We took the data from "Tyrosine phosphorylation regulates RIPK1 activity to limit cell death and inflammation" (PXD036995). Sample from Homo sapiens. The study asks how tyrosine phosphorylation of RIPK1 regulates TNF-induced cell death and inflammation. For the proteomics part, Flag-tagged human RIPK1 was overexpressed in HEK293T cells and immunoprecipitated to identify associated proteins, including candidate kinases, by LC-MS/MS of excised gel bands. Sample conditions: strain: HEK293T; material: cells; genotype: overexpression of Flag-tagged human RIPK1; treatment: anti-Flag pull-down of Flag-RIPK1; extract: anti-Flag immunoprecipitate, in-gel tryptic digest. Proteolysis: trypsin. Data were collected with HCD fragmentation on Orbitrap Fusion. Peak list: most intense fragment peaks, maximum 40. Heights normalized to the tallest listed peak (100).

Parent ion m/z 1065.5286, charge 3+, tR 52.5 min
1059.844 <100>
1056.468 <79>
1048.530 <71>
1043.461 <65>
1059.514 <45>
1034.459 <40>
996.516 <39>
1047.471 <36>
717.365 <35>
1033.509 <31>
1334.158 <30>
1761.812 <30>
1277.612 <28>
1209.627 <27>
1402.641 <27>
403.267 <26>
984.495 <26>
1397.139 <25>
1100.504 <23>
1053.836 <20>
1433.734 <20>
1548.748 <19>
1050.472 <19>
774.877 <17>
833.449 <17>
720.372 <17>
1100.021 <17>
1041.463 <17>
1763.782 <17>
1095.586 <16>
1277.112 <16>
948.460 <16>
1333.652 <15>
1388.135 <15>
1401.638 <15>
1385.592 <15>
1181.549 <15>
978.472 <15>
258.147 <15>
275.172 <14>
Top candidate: EDGNILGHKLEYNYN(+0.98)SHNVYIMADKQK
Est. probability: 90%
Lower-ranked matches: none found
Modifications: deamidation on N15 | Mass error: +15.7 ppm | Share of listed intensity explained: 54% | Protein match: Green fluorescent protein (GFP, P42212) | Location: 132-158 | Organism: Aequorea victoria | Stretches of unproven order: E1-I5, G7-Y14, S16-H17, M22-D24, Q26-K27
Interpreted peaks:
ion	m/z
y2-NH3+	258.147
y2+	275.172
y3+	403.267
y12++	717.365
y6+	720.372
y13++	774.877
y7+	833.449
y8+	996.516
b18-H2O++	1041.463
b18++	1050.472
prec-H2O+++	1059.514
prec-NH3+++	1059.844
y9+	1095.586
b19++	1100.021
b20++	1181.549
y10+	1209.627
y21++	1277.112
y21++ iso1	1277.612
y22++	1333.652
y22++ iso1	1334.158
b24-NH3++	1388.135
y12+	1433.734
y13+	1548.748
b15+	1761.812